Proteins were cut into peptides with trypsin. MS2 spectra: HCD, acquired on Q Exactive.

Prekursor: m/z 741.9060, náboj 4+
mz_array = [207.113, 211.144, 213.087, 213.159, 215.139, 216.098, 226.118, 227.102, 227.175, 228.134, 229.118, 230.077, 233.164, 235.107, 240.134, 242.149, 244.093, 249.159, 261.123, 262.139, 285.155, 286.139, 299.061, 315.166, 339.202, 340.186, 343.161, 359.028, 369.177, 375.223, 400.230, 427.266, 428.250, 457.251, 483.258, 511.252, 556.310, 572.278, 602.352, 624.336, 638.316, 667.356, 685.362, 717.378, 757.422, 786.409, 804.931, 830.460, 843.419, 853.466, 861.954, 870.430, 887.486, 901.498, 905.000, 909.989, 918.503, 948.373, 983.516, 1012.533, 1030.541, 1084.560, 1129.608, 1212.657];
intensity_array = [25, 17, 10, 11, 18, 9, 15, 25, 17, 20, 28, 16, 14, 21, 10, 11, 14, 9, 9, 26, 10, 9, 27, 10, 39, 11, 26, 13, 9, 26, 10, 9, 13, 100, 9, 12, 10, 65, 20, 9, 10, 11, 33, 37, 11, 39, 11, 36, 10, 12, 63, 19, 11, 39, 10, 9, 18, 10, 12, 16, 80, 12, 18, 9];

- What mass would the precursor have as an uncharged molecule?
  2963.595 Da, the result of (m/z minus 1.00728) times 4.

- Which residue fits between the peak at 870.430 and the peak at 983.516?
  Gap: 113.086 | Match: leucine or isoleucine (L/I) | Residue mass: 113.084

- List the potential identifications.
  GKQ[Deamidated]LGADAQLTKPEIGNLVEAIDNLIDK
Chance of being right: 95%
Runners-up: none found

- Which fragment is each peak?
  242.149 -> internal LGA, 244.093 -> internal GAD, 262.139 -> y(2)+, 285.155 -> internal IGN, 315.166 -> b(3)+, 340.186 -> internal PEI, 343.161 -> internal IDN, 375.223 -> y(3)+, 428.250 -> b(4)+, 483.258 -> b(10)-H2O++, 511.252 -> internal PEIGN, 556.310 -> b(6)+, 602.352 -> y(5)+, 624.336 -> internal PEIGNL, 717.378 -> y(6)+, 804.931 -> b(16)++, 830.460 -> y(7)+, 861.954 -> b(17)++, 870.430 -> b(9)+, 901.498 -> y(8)+, 909.989 -> b(18)-NH3++, 918.503 -> b(18)++, 983.516 -> b(10)+, 1012.533 -> y(9)-H2O+, 1030.541 -> y(9)+, 1084.560 -> b(11)+, 1129.608 -> y(10)+, 1212.657 -> b(12)+

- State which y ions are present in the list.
  y2, y3, y5, y6, y7, y8, y9 and y10.